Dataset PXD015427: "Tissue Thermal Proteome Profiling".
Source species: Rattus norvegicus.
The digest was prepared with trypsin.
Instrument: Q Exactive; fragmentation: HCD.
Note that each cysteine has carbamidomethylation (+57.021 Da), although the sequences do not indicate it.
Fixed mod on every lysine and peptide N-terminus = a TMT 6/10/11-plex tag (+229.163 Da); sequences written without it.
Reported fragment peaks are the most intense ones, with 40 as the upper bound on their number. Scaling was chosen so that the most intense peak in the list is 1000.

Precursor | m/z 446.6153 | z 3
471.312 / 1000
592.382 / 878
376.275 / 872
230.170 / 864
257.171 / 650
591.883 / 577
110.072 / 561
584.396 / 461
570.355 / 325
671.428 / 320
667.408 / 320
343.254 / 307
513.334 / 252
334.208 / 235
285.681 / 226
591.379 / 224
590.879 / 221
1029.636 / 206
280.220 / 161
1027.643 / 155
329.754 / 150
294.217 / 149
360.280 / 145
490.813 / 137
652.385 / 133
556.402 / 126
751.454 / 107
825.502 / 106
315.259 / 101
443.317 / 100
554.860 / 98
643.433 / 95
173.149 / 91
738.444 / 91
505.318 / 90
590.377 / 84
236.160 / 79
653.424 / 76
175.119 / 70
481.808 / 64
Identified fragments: 376.275 -> y1 | 513.334 -> y2 | 257.171 -> y2²⁺ | 570.355 -> y3 | 285.681 -> y3²⁺ | 667.408 -> y4 | 334.208 -> y4²⁺ | 343.254 -> b1 | 471.312 -> b2 | 584.396 -> b3 | 671.428 -> b4 | 825.502 -> b6 | 653.424 -> b4-H2O | 751.454 -> b5-NH3 | 315.259 -> a1 | 443.317 -> a2 | 556.402 -> a3 | 643.433 -> a4 | 110.072 -> immonium H | 230.170 -> intact tag
Top hit: LQLSPGHK
Match probability: 99%
Elemental formula: C55[13C]8H106N14[15N]2O15; Matched intensity: 65%; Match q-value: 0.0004; Source protein: Neutrophil cytosol factor 2 (Ncf2, R4I3Z7); Position in protein: 329-336; Taxon: Rattus norvegicus